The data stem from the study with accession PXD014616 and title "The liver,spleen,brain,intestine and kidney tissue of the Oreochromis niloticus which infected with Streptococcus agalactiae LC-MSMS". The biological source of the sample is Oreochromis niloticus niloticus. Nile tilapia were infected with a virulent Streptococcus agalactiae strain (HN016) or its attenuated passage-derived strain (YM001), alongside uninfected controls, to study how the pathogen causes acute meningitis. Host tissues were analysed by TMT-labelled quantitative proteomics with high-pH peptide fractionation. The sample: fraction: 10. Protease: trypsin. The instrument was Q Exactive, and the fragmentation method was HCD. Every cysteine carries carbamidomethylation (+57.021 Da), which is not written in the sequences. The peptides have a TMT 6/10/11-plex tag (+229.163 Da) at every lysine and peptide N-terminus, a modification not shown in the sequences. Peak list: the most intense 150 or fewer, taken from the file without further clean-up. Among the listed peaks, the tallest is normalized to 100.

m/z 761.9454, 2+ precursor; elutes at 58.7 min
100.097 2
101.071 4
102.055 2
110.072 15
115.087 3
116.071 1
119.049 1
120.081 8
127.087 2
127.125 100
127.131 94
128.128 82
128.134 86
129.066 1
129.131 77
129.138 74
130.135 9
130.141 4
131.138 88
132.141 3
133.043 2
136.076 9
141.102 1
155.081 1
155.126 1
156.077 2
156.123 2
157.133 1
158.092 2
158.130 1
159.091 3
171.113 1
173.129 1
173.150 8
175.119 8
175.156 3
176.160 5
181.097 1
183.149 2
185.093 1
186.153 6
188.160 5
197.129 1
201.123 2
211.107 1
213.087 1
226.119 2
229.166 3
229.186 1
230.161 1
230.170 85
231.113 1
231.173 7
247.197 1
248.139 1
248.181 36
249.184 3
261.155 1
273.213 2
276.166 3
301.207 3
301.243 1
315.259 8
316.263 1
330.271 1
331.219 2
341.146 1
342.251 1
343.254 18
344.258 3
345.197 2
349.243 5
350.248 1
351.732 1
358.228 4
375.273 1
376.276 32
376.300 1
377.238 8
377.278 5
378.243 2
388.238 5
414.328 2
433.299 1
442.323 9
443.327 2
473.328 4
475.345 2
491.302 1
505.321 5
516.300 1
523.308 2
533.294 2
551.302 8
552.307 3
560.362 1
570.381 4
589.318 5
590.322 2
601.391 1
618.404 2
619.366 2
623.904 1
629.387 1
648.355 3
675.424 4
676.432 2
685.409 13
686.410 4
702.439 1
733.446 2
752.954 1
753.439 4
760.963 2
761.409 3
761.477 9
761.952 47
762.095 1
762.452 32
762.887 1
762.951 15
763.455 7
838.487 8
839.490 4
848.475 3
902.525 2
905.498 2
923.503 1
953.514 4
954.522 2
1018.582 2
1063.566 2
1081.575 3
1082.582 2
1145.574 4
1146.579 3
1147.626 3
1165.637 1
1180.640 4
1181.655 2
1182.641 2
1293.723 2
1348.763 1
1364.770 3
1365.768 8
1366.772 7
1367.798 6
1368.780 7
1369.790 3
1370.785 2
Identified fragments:
101.071	immonium Q
102.055	immonium E
127.125	reporter ion
127.131	reporter ion
128.128	reporter ion
128.134	reporter ion
129.131	reporter ion
129.138	reporter ion
130.135	reporter ion
130.141	reporter ion
131.138	reporter ion
132.141	reporter ion+i
136.076	immonium Y
230.170	tag ion
231.173	tag ion+i
315.259	a1
316.263	a1+i
343.254	b1
344.258	b1+i
376.276	y1
377.278	y1+i
414.328	a2
442.323	b2
443.327	b2+i
505.321	y2
570.381	b3
618.404	y3
675.424	y4
676.432	y4+i
685.409	b4
686.410	b4+i
753.439	prec-NH3²⁺
761.952	prec²⁺
762.452	prec²⁺+i
762.951	prec²⁺+2i
763.455	prec²⁺+3i
838.487	y5
839.490	y5+i
848.475	b5
905.498	b6
953.514	y6
954.522	y6+i
1018.582	b7
1063.566	y7-H2O
1081.575	y7
1082.582	y7+i
1147.626	b8
1180.640	y8
Candidate sequences:
#1 LVQDYGLEK | 99%
Mods: only the fixed ones
Elemental formula: C64[13C]8H117N13[15N]2O20
Theoretical neutral mass: 1521.8808 Da
Precursor error: -3.0 ppm
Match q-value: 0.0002
Species: Oreochromis niloticus
Measured neutral mass: 1521.876 Da